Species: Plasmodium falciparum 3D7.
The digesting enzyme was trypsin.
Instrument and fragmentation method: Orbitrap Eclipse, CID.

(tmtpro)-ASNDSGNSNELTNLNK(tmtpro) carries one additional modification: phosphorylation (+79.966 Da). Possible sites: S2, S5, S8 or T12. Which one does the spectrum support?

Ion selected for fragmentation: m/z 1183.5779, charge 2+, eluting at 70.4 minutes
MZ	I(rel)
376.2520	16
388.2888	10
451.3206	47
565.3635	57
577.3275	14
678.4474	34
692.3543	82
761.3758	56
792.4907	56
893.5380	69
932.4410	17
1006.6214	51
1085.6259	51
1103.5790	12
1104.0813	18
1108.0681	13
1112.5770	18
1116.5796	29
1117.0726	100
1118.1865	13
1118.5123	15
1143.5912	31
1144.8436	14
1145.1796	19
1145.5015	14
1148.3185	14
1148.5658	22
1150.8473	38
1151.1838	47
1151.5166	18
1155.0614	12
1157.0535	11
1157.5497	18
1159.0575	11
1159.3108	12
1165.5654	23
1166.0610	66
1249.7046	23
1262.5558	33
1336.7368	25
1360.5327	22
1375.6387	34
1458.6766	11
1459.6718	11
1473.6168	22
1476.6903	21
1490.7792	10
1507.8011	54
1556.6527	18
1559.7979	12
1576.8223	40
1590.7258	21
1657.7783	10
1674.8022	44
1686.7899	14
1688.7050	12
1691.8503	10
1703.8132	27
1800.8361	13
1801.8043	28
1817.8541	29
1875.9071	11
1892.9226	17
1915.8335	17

Assigned site S5: (tmtpro)-ASNDS(ph)GNSNELTNLNK(tmtpro). Agreement with b3 at 577.3275, b4 at 692.3543 and y12 at 1674.8022 is found for S5 but not for S2. The signal assigned to y9 at 1336.7368 and y11 at 1507.8011 is compatible with S5 and not with S8. Localization to S5 is in line with y5 at 893.5380, y6 at 1006.6214 and y11 at 1507.8011; localization to T12 is not.

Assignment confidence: 99%
Peak labels: 376.2520: b1; 451.3206: y1; 565.3635: y2; 577.3275: b3; 678.4474: y3; 692.3543: b4; 761.3758: b5-H3PO4; 792.4907: y4; 893.5380: y5; 932.4410: b7-H3PO4; 1006.6214: y6; 1249.7046: y8; 1262.5558: b10-H3PO4; 1336.7368: y9; 1360.5327: b10; 1375.6387: b11-H3PO4; 1473.6168: b11; 1476.6903: b12-H3PO4; 1490.7792: y11-NH3; 1507.8011: y11; 1556.6527: b12-H2O; 1576.8223: y12-H3PO4; 1590.7258: b13-H3PO4; 1657.7783: y12-NH3; 1674.8022: y12; 1688.7050: b13; 1691.8503: y13-H3PO4; 1703.8132: b14-H3PO4; 1801.8043: b14; 1817.8541: b15-H3PO4; 1892.9226: y15-H3PO4; 1915.8335: b15